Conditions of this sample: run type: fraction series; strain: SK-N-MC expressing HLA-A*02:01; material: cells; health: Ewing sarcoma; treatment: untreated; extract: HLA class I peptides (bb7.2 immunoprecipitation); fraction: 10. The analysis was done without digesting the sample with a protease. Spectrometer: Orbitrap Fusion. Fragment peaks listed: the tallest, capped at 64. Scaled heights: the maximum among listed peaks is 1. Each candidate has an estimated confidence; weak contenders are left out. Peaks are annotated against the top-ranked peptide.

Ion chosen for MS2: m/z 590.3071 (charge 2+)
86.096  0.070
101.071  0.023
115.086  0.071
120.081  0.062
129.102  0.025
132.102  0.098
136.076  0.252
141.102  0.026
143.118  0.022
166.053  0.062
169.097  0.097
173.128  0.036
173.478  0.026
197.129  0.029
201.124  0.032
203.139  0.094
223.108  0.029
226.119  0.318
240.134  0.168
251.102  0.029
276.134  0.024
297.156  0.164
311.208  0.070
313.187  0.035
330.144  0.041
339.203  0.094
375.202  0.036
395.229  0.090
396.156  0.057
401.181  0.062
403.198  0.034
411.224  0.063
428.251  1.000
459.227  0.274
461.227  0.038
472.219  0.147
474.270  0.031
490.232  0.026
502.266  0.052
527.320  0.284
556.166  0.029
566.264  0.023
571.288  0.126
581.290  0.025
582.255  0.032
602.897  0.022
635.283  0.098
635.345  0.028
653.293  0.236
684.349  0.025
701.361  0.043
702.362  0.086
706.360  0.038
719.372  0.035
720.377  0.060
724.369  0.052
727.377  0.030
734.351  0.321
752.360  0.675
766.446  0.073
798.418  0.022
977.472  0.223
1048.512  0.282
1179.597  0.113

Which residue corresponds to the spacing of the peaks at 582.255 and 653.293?
The gap is 71.038, which matches alanine (A), residue mass 71.037.

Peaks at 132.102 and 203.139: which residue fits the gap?
The residue mass of alanine (A) is 71.037, which matches the gap of 71.037.

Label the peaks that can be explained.
Imm-L/I: 86.096
Imm-Q: 101.071
y1: 132.102
Imm-Y: 136.076
internal PA-CO: 141.102
internal PA: 169.097
internal VP: 197.129
y2: 203.139
a2: 223.108
internal PQ: 226.119
internal PAA: 240.134
b2: 251.102
internal PQA: 297.156
y3-H2O: 313.187
internal PAAV: 339.203
b3-H2O: 396.156
internal YPAA: 403.198
y4-NH3: 411.224
y4: 428.251
y5: 527.320
b5: 582.255
b6-H2O: 635.283
b6: 653.293
a7: 724.369
b7-H2O: 734.351
b7: 752.360
y8: 766.446
b9: 977.472
b10: 1048.512
parent: 1179.597

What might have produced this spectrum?
YSYPAAVPQAL (near certain, 99%)

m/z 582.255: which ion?
That's b5 at m/z 582.255, in other words the first 5 residues (YSYPA), charge 1+.